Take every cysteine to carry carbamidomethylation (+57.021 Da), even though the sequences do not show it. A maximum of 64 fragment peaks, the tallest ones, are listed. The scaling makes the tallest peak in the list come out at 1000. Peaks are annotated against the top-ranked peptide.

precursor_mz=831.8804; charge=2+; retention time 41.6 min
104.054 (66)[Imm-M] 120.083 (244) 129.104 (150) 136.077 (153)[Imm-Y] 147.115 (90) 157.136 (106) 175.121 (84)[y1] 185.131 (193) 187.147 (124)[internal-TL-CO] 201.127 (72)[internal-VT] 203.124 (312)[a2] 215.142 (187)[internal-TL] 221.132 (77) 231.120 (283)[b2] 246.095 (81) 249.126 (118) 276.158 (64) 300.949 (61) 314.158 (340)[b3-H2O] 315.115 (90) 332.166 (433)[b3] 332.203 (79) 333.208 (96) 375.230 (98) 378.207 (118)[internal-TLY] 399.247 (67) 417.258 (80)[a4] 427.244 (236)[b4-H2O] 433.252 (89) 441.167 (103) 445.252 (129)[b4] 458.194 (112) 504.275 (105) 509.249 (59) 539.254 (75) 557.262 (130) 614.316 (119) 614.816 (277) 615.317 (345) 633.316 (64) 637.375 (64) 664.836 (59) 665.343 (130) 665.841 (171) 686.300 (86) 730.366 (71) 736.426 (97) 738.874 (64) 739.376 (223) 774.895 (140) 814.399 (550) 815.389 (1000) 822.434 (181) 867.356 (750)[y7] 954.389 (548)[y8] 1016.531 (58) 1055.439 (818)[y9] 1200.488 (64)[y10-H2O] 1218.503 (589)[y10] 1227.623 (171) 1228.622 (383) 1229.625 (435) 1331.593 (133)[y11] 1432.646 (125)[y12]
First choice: MVTLYTSPSCTSCR
Match confidence: very strong, 99%
Runners-up: none
PTMs: only the fixed ones
Molecular formula: C67H111N19O24S3
Explained intensity: 45%

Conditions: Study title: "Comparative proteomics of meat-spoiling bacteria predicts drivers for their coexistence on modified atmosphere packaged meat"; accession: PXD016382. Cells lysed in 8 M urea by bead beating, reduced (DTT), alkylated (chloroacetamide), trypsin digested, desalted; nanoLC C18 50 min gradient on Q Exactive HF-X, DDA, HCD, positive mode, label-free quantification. The sample: material: bacterial cells; medium: meat simulation medium; time: exponential growth phase. Digestion protease: trypsin. Spectra were acquired by HCD fragmentation; the instrument was Q Exactive HF-X.